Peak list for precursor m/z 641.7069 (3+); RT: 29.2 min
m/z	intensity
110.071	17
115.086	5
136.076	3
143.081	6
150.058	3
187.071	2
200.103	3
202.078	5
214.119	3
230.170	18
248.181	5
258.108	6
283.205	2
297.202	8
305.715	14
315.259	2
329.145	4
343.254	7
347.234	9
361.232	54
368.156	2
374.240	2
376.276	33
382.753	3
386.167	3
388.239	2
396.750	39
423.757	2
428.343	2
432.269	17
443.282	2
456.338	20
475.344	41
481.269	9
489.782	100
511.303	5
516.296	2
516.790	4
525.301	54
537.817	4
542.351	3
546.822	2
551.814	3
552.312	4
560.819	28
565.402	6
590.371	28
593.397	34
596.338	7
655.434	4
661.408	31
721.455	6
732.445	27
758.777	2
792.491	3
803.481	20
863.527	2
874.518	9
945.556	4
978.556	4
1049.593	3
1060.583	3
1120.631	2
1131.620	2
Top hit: [+229.1629]-LLHQAADAAAAADVK[+229.1629]
Est. probability: 99%
Mods: a TMT 6/10/11-plex tag on the N-terminus and a TMT 6/10/11-plex tag on K15
Mass error: -0.1 ppm
Share of listed intensity explained: 90%
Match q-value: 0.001
Neutral mass: 1922.099 Da
Stretches of unproven order: none
Ion assignments: 376.276 is y1, 475.344 is y2, 590.371 is y3, 661.408 is y4, 732.445 is y5, 803.481 is y6, 874.518 is y7, 945.556 is y8, 1060.583 is y9, 1131.620 is y10, 343.254 is b1, 456.338 is b2, 593.397 is b3, 297.202 is b3++, 721.455 is b4, 361.232 is b4++, 792.491 is b5, 396.750 is b5++, 863.527 is b6, 432.269 is b6++, 978.556 is b7, 489.782 is b7++, 1049.593 is b8, 525.301 is b8++, 1120.631 is b9, 560.819 is b9++, 596.338 is b10++, 388.239 is b5-NH3++, 423.757 is b6-NH3++, 481.269 is b7-NH3++, 516.296 is b8-H2O++, 516.790 is b8-NH3++, 551.814 is b9-H2O++, 315.259 is a1, 428.343 is a2, 565.402 is a3, 115.086 is internal AA-CO, 143.081 is internal AA, 187.071 is internal AD, 200.103 is internal QA, 214.119 is internal AAA, 258.108 is internal AAD, 329.145 is internal AADA, 386.167 is internal QAAD, 110.071 is H immonium, 230.170 is whole tag

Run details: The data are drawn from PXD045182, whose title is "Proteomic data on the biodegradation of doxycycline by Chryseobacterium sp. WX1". The sample derives from Chryseobacterium sp. P567. Experimental condition: strain: WX1; material: cells; time: 24 h; medium: doxycycline degradation medium. Proteins were proteolysed with trypsin. Note that the data were acquired on Orbitrap Exploris 480 with HCD fragmentation.